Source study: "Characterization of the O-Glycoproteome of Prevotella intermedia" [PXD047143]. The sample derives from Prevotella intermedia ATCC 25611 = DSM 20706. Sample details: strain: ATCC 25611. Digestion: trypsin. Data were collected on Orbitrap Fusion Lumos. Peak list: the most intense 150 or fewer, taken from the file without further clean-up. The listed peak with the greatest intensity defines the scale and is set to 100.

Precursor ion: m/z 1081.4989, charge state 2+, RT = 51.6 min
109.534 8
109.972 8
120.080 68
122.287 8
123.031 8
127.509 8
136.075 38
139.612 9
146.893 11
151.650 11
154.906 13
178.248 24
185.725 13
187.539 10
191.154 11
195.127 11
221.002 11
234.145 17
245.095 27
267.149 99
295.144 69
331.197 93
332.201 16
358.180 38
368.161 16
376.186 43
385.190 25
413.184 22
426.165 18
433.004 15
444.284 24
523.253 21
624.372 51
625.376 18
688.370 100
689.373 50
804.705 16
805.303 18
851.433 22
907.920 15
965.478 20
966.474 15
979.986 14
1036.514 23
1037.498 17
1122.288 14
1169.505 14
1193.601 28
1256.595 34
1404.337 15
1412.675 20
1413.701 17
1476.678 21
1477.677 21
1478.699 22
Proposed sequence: FFLDYGYGYANYPM(+15.99)LPSK (prob. 99%)
Mods: oxidation on M14
Bonds covered: 11 of 17
Residues the ladder does not order: L3-D4, G6-Y7, G8-Y9, P13-M14, S17-K18
Marked peaks: 120.080 -> imm F; 136.075 -> imm Y; 234.145 -> y2; 245.095 -> internal-PM(+15.99); 267.149 -> a2; 295.144 -> b2; 331.197 -> y3; 332.201 -> y3 13C; 358.180 -> internal-PM(+15.99)L; 376.186 -> internal-FLD; 444.284 -> y4; 523.253 -> b4; 624.372 -> y6-CH4SO; 625.376 -> y6-CH4SO 13C; 688.370 -> y6; 689.373 -> y6 13C; 851.433 -> y7; 965.478 -> y8; 966.474 -> y8 13C; 1036.514 -> y9; 1256.595 -> y11; 1476.678 -> y13; 1477.677 -> y13 13C